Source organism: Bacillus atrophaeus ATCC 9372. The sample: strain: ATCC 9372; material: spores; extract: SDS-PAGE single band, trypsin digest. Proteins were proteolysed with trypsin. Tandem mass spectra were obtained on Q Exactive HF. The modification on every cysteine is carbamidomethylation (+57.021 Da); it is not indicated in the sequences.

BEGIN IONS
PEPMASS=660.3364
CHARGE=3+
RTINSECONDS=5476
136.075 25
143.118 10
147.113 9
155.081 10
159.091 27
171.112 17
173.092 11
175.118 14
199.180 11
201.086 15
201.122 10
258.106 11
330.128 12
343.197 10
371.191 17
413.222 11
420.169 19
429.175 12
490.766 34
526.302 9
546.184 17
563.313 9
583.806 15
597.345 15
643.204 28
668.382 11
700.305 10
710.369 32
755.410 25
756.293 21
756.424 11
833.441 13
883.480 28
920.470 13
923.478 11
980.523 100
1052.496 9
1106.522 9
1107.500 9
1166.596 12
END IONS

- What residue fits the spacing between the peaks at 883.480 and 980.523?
  For a gap of 97.043, the match is proline (P), with residue mass 97.053.

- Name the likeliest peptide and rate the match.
  IGAEIEAEWPGASAAITHR, confident

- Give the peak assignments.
  y10	980.523
y10²⁺	490.766
y9	883.480
imm. W	159.091
y7	755.410
b2	171.112
b4	371.191
y5	597.345
y11²⁺	583.806
internal AE	201.086
y1	175.118
internal EAE	330.128
y11	1166.596
internal GAE	258.106
y3	413.222
y6	668.382
internal AE-CO	173.092
a4	343.197
internal PG	155.081
a2	143.118